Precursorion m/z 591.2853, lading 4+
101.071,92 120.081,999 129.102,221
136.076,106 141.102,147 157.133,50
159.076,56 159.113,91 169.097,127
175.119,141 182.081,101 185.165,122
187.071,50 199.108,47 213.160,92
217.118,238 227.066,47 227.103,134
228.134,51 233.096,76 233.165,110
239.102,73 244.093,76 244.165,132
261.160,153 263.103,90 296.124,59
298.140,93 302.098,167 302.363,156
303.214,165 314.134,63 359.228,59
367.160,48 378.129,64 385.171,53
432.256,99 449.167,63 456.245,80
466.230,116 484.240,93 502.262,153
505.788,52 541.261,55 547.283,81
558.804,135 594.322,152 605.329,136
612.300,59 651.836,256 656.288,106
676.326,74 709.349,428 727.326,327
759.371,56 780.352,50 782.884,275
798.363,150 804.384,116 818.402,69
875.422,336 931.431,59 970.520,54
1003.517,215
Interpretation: APESVQDAFDDAIKAQEDEKR
Probability: 98%
Modified residues: none | Formula: C99H156N28O39 | Calculated monoisotopic mass: 2361.1084 Da | Explained intensity: 75% | Backbone bonds with an ion: 19 of 20 | Protein: Protein HflK (hflK, A0A378K252) | Position in protein: 220-240 | Organism: Legionella pneumophila | Observed mass: 2361.112 Da | Residues the ladder does not order: A1-P2
Marked peaks:
101.071,92 [immonium Q] 120.081,999 [immonium F] 129.102,221 [none]
136.076,106 [none] 141.102,147 [a2] 157.133,50 [none]
159.076,56 [internal DA-CO] 159.113,91 [none] 169.097,127 [b2]
175.119,141 [y1] 182.081,101 [none] 185.165,122 [none]
187.071,50 [internal DA] 199.108,47 [internal PE-CO] 213.160,92 [none]
217.118,238 [none] 227.066,47 [none] 227.103,134 [internal PE]
228.134,51 [internal VQ] 233.096,76 [none] 233.165,110 [none]
239.102,73 [none] 244.093,76 [internal QD] 244.165,132 [none]
261.160,153 [none] 263.103,90 [internal FD] 296.124,59 [internal PES-H2O]
298.140,93 [b3] 302.098,167 [internal DDA] 302.363,156 [none]
303.214,165 [y2] 314.134,63 [internal PES] 359.228,59 [none]
367.160,48 [b4-H2O] 378.129,64 [internal FDD] 385.171,53 [b4]
432.256,99 [y3] 449.167,63 [internal DAFD] 456.245,80 [a5]
466.230,116 [b5-H2O] 484.240,93 [b5] 502.262,153 [y8^2]
505.788,52 [none] 541.261,55 [internal PESVQ] 547.283,81 [y4]
558.804,135 [y9^2] 594.322,152 [y10^2] 605.329,136 [none]
612.300,59 [b6] 651.836,256 [y11^2] 656.288,106 [internal PESVQD]
676.326,74 [y5] 709.349,428 [y12^2] 727.326,327 [b7]
759.371,56 [none] 780.352,50 [b8-H2O] 782.884,275 [y13^2]
798.363,150 [b8] 804.384,116 [y6] 818.402,69 [y14^2]
875.422,336 [y7] 931.431,59 [y16-NH3^2] 970.520,54 [none]
1003.517,215 [y8]

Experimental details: The sample under study is from Legionella pneumophila. Digestion protease: trypsin. Note that the data were acquired on Q Exactive with HCD fragmentation.